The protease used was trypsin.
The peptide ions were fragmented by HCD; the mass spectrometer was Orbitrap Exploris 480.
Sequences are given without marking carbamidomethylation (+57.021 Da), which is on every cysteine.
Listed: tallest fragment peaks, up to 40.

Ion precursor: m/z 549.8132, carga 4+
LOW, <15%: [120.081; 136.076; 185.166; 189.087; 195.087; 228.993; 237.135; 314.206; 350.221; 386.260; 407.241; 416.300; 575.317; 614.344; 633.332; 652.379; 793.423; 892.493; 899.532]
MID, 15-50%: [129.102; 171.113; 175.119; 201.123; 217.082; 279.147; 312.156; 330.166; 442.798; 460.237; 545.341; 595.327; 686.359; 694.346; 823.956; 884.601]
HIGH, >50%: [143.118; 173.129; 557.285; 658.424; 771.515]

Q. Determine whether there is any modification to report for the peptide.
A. No, nothing to report.

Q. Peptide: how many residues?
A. A total of 20 residues.

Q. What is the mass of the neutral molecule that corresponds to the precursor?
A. Mass (neutral) 2195.224 Da, computed as (m/z − 1.00728) × 4.

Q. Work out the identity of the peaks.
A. y1 +R (175.119), y4 +GMP (460.237), y5 +P (557.285), y5++ (279.147), y6 +H (694.346), y7 +V (793.423), y8 +V (892.493), y10++ +KE (575.317), y15++ (823.956), y16+++ +H (595.327), b2 +SI (201.123), b3 +L (314.206), a2 (173.129), int(GL-CO) (143.118), int(GL) (171.113), int(HG) (195.087), int(VH) (237.135), int(LVH) (350.221), int(LVHG) (407.241)

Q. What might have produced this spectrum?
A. SILVHGLVLDKEVVHPGMPR [99%]